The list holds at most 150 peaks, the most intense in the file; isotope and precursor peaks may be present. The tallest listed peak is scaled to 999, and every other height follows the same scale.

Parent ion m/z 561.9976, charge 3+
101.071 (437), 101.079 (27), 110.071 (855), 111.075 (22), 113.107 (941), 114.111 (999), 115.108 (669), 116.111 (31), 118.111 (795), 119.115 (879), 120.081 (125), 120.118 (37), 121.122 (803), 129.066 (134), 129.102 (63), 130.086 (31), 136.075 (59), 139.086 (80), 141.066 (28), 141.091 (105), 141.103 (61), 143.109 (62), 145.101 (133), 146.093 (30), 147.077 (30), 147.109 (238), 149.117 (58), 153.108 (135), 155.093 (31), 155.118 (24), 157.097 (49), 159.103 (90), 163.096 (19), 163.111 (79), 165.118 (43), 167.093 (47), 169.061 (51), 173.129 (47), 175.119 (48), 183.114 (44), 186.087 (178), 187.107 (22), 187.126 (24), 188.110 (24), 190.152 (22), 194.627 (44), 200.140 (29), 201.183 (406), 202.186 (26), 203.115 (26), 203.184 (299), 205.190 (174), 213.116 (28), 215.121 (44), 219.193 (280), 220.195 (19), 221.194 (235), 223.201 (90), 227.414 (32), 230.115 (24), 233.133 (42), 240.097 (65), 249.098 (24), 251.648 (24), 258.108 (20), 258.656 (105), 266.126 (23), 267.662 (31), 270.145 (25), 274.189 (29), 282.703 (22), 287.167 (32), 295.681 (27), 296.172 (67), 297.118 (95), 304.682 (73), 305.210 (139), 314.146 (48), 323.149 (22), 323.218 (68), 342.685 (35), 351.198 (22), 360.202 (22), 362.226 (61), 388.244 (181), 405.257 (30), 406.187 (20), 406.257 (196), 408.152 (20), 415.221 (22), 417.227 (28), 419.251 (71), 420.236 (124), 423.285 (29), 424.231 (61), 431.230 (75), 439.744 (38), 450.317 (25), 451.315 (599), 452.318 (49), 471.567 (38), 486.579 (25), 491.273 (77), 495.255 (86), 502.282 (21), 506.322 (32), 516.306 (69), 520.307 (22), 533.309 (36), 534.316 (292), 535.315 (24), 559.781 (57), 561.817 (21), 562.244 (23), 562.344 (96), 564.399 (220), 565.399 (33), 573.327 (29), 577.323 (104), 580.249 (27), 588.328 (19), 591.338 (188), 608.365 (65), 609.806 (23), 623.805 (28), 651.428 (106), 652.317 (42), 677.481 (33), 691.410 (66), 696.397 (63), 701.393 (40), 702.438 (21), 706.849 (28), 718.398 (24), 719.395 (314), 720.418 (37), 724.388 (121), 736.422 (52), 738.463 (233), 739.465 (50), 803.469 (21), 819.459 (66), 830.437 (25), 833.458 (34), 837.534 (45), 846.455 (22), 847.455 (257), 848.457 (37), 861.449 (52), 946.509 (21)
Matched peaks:
101.071 imm(Q)
113.107 reporter ion
114.111 reporter ion
115.108 reporter ion
116.111 reporter ion
118.111 reporter ion
119.115 reporter ion
120.118 reporter ion
121.122 reporter ion
274.189 y2-NH3++
282.703 y2++
305.210 cleaved tag
314.146 internal-QGQ
406.257 b1+
451.315 y1+
452.318 y1+ iso1
506.322 a2+
516.306 b2-H2O+
534.316 b2+
535.315 b2+ iso1
564.399 y2+
565.399 y2+ iso1
573.327 b3-H2O+
591.338 b3+
651.428 y3+
701.393 b4-H2O+
719.395 b4+
738.463 y4+
739.465 y4+ iso1
819.459 a5+
830.437 b5-NH3+
837.534 y5+
847.455 b5+
848.457 b5+ iso1
946.509 b6+
What it could be: {"(itraq8)-TQGQQVSSLK(itraq8)": "99%"}
Modified residues: an iTRAQ 8-plex tag on the N-terminus and an iTRAQ 8-plex tag on K10
Formula: C58[13C]14H126N20[15N]2O23
Precursor mass error: -4.0 ppm
Intensity explained: 53%
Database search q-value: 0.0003
Stretches of unproven order: none
Probably mixed in: (itraq8)-NTGFHQEQGHQLLK(itraq8) (4+, m/z 562.06): b3+ 577.323, y3+ 677.481, b4+ 724.388, b5+ 861.449

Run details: Taxon: Capra hircus. Sample conditions: strain: Anhui white goat; material: ovary; itraq mix: prepubertal and pubertal ovaries. Peptides were produced with trypsin as the protease. Measured on Q Exactive HF.